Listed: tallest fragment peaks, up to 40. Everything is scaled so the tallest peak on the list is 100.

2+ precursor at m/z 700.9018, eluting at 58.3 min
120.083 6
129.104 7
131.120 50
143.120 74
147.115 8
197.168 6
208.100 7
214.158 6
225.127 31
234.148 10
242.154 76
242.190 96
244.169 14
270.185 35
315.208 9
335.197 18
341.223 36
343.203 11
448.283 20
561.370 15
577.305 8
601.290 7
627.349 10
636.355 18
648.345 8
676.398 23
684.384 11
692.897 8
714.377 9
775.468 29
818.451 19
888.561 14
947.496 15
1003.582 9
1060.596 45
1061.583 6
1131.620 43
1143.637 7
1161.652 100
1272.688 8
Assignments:
147.115  y1 +K
244.169  y2 +P
315.208  y3 +A
577.305  y5 +FD
648.345  y6 +A
818.451  y8 +GL
947.496  y9 +E
1131.620  y11 +AL
270.185  b2 +[Carbamidomethyl]-LV
341.223  b3 +A
129.104  y1-H2O
143.120  a1
242.190  a2
242.154  internal GLA
120.083  immonium F
First choice: [Carbamidomethyl]-LVALEGLAFDAPK
Confidence in the match: tentative, 60%
Lower-ranked matches: anything else [tentative, 40%]
Measured neutral mass: 1399.789 Da

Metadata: Recorded for this sample: material: bacterial cells; medium: meat simulation medium; time: exponential growth phase. The proteins had been digested by trypsin. Which instrument and fragmentation? Q Exactive HF-X and HCD.